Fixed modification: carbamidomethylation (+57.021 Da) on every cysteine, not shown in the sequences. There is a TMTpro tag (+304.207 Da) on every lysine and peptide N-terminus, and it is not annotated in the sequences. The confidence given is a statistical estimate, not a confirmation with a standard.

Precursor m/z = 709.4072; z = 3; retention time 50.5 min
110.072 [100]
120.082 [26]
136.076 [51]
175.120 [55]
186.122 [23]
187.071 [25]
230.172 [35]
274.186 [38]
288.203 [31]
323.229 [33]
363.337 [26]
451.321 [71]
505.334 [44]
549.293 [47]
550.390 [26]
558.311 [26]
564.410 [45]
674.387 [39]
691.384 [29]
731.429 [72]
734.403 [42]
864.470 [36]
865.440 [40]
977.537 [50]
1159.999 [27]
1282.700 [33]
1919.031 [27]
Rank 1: SLPEIPAHLNIFSEVR
Posterior probability: 90%
Modified residues: only the fixed ones | Molecular formula: C91[13C]7H157N23[15N]2O27 | Calculated mass: 2125.1856 Da | Mass error: +6.6 ppm | Backbone bonds with an ion: 7 of 15 | Species: Mus musculus
Matched peaks: Imm-H (110.072) | Imm-F (120.082) | y(1) (175.120) | y(2) (274.186) | b(2) (505.334) | y(9)-NH3^2+ (549.293) | b(4) (731.429) | y(7) (864.470) | y(8) (977.537) | y(11) (1282.700)

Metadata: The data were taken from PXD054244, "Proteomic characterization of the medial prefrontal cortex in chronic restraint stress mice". Species sampled: Mus musculus. Peptides were generated by digestion with trypsin. Recorded on Orbitrap Fusion Lumos.